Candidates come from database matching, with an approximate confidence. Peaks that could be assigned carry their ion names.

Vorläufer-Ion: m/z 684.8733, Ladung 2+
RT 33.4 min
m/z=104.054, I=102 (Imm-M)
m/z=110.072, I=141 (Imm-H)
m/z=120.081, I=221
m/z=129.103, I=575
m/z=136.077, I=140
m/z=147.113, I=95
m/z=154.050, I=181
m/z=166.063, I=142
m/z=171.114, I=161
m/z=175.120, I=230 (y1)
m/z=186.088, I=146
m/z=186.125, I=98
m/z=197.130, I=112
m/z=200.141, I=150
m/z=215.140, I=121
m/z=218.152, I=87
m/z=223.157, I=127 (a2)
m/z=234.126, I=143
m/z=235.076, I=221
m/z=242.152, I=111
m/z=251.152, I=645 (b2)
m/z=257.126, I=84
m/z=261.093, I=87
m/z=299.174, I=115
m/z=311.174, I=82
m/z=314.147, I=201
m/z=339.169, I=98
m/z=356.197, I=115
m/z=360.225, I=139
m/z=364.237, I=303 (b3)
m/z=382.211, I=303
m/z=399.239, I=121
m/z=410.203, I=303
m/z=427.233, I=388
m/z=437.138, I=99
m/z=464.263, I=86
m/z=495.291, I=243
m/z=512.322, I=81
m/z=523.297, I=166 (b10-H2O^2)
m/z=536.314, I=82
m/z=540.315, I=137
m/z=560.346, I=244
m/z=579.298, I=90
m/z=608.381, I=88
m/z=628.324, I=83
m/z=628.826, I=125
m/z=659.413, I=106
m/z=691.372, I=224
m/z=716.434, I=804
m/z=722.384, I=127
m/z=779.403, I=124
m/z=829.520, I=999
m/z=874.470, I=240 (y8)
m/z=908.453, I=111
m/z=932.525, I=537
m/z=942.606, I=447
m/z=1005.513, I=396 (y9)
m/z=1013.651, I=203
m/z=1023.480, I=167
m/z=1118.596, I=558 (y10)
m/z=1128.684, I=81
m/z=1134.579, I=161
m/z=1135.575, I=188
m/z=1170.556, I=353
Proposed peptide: LHLMGMPILGMR
Probability correct: 0.90
Alternative assignments: none in contention
Formula: C60H105N17O13S3
Share of listed intensity explained: 21%
Bond coverage: 4 of 11
From protein: Capsular polysaccharide biosynthesis protein CapD (DEACI_0264, A0A8S0W1N8)
Taxon: Acididesulfobacillus acetoxydans
Neutral mass: 1367.732 Da
Residues whose order the peaks leave open: L1-H2, G5-M11
Probable second peptide in the scan: LGANAILGVSLAAAK (2+, m/z 684.92): 147.113 is y1, 171.114 is b2, 218.152 is y2, 242.152 is b3, 356.197 is b4, 360.225 is y4, 427.233 is b5, 540.315 is b6, 560.346 is y6, 659.413 is y7, 716.434 is y8, 829.520 is y9, 942.606 is y10

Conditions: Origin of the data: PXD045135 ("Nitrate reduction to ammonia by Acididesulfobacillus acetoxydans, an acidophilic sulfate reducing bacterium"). Species sampled: Acididesulfobacillus acetoxydans. Experimental condition: strain: DSM 29876; material: cells; medium: anoxic basal medium with glycerol and yeast extract; time: mid-exponential phase; treatment: nitrate as electron acceptor (20 mM nitrate). Protease used: trypsin. Instrument: Orbitrap Exploris 480; fragmentation: HCD.